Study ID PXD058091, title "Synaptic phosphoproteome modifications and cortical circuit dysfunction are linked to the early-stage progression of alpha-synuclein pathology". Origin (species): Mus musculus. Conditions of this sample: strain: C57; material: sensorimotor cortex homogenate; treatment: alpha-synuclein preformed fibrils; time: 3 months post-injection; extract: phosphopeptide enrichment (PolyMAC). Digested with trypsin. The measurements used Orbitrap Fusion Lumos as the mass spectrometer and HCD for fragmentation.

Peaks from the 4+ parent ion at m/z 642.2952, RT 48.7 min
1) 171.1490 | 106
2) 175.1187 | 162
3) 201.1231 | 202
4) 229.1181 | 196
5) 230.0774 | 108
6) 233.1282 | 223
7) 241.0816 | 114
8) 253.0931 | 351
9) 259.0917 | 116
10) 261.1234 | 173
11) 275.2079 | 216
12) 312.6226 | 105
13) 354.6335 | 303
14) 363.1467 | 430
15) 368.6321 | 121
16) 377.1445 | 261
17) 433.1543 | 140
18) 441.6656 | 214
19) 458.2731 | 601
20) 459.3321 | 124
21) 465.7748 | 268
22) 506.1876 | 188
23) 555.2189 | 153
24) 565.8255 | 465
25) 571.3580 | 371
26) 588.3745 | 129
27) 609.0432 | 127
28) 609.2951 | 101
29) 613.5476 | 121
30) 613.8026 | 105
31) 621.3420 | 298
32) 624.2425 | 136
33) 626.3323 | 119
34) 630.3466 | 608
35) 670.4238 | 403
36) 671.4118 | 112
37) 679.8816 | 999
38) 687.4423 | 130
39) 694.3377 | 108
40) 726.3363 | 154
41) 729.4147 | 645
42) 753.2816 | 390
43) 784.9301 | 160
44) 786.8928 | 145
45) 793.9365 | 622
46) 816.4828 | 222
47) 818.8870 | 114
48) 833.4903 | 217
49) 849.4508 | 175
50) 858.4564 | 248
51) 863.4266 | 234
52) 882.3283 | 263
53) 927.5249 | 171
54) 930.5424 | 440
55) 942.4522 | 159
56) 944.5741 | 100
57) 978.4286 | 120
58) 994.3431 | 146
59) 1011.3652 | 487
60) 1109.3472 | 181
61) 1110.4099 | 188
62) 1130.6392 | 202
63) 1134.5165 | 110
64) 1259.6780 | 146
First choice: DHSSQS[Phospho]EEEVVEGEKEVEALKK
Conf.: medium, 65%
Could also be: DHSS[Phospho]QSEEEVVEGEKEVEALKK - very low, 15%; DHS[Phospho]SQSEEEVVEGEKEVEALKK - very low, 15%
The peaks do not settle the modification site.
From protein: BCL2/adenovirus E1B 19 kDa protein-interacting protein 3-like (Bnip3l, Q9Z2F7)
Observed mass: 2565.152 Da
Peak identities for the leading candidate:
int. EV-CO: 201.1231
int. EV: 229.1181
int. EE-H2O: 241.0816
b2: 253.0931
int. EE: 259.0917
y2: 275.2079
b6-H3PO4++: 312.6226
b7-H3PO4++: 377.1445
b8-H3PO4++: 441.6656
y4: 459.3321
b9-H3PO4++: 506.1876
b5: 555.2189
y10++: 565.8255
y5: 588.3745
y11-H2O++: 621.3420
b6-H3PO4: 624.2425
y11++: 630.3466
y12++: 679.8816
y6: 687.4423
y13++: 729.4147
b7-H3PO4: 753.2816
y14-H2O++: 784.9301
y14++: 793.9365
y7: 816.4828
y15-H2O++: 849.4508
y15++: 858.4564
b8-H3PO4: 882.3283
y8: 944.5741
b9-H3PO4: 1011.3652
b9: 1109.3472
y10: 1130.6392
y11: 1259.6780